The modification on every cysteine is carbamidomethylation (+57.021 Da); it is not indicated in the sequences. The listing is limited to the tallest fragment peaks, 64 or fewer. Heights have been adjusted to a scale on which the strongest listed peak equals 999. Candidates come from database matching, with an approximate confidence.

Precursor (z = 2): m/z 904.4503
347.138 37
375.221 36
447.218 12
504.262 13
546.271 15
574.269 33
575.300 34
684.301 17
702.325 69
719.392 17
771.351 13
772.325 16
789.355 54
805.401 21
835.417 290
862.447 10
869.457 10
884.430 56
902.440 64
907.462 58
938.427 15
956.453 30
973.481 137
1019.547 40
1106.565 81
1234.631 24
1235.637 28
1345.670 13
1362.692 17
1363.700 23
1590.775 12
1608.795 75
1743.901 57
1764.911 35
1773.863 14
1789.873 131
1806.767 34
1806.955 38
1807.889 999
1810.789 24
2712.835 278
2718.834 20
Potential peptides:
1) AQM[Oxidation]VQQSLAPYAEDLK - very high, 99%
Modified residues: oxidation on M3
Chemical formula: C78H126N20O27S
Monoisotopic mass: 1806.8822 Da
Precursor mass error: +2.1 ppm
Bond coverage: 11 of 15
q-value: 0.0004
Residues the ladder does not order: A1-Q2, P10-Y11, D14-K16
Explained peaks: 375.221 [y3]; 504.262 [y4]; 575.300 [y5]; 835.417 [y7]; 1019.547 [y9]; 1106.565 [y10]; 1234.631 [y11]; 1362.692 [y12]; 1608.795 [y14]; 347.138 [b3]; 574.269 [b5]; 702.325 [b6]; 789.355 [b7]; 902.440 [b8]; 973.481 [b9]; 1345.670 [y12-NH3]; 1590.775 [y14-H2O]; 771.351 [b7-H2O]; 772.325 [b7-NH3]; 884.430 [b8-H2O]; 956.453 [b9-NH3]; 546.271 [a5]; 1807.889 [precursor]; 1235.637 [y11 isotope]; 1363.700 [y12 isotope]

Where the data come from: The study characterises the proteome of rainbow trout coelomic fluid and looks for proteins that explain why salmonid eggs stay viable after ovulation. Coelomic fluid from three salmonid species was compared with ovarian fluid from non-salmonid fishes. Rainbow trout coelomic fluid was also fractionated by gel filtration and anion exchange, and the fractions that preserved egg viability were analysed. The sample: organism: Oncorhynchus mykiss. Digestion of the proteins employed trypsin. The measurements were made on timsTOF Pro.